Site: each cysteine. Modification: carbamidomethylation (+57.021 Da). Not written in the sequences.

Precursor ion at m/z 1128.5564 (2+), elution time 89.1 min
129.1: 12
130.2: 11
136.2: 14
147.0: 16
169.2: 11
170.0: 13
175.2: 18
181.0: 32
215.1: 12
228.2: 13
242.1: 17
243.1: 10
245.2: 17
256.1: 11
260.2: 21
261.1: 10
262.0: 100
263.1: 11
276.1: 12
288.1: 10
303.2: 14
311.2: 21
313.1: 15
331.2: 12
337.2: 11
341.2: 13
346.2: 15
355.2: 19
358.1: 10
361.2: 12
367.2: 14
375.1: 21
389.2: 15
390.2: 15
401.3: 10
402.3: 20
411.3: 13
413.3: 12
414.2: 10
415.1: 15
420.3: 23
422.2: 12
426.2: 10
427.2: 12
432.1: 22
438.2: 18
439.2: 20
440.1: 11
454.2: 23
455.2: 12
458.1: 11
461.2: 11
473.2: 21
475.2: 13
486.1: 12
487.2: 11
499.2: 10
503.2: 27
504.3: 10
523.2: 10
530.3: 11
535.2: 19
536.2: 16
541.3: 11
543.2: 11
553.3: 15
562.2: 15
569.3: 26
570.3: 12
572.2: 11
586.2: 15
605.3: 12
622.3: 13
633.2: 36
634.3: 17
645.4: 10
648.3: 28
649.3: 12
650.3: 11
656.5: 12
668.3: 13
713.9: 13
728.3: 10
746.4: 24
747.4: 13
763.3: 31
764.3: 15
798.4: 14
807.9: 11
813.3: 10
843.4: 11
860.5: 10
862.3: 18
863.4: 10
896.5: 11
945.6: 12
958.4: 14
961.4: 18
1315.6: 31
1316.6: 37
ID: NM[+15.9949]IGAFYQPASVVVDLDCLK
Probability: 99%
PTMs: oxidation on M2; Theoretical neutral mass: 2255.0966 Da; Mass error: +0.7 ppm; Explained intensity: 37%; Bond coverage: 15 of 19
Ions assigned: [(147.0, "y1+"), (260.2, "y2+"), (420.3, "y3+"), (535.2, "y4+"), (648.3, "y5+"), (763.3, "y6+"), (862.3, "y7+"), (961.4, "y8+"), (1315.6, "y12+"), (262.0, "b2+"), (375.1, "b3+"), (432.1, "b4+"), (503.2, "b5+"), (650.3, "b6+"), (813.3, "b7+"), (129.1, "y1-H2O+"), (242.1, "y2-H2O+"), (358.1, "b3-NH3+"), (415.1, "b4-NH3+"), (486.1, "b5-NH3+"), (633.2, "b6-NH3+"), (475.2, "a5+"), (622.3, "a6+"), (504.3, "b5+ iso1"), (634.3, "b6-NH3+ iso1"), (649.3, "y5+ iso1"), (764.3, "y6+ iso1"), (863.4, "y7+ iso1")]

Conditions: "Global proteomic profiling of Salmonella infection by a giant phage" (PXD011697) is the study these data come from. Material from Salmonella phage SPN3US was analysed. Conditions of this sample: material: cells; medium: M9CA medium with glucose. Peptides were produced with trypsin as the protease. Instrument of acquisition: Orbitrap Fusion Lumos. Fragment masses are of low resolution, good to about 0.5 m/z.